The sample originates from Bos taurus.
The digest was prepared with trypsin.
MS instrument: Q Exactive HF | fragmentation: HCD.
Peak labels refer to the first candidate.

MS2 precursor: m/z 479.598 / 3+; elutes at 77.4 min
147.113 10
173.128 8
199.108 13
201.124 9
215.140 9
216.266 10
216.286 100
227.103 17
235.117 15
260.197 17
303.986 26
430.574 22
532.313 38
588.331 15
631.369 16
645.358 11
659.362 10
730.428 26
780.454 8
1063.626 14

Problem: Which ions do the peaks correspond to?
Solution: 147.113 is y1 +K, 260.197 is y2 +L, 631.369 is y5 +LEE, 730.428 is y6 +V, 1063.626 is y9 +PHV, 532.313 is y9^2, 645.358 is y11^2 +PE, 430.574 is y11^3, 588.331 is y10-NH3^2

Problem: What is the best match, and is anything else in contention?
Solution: FPEPHVVLEELK (prob. 99%)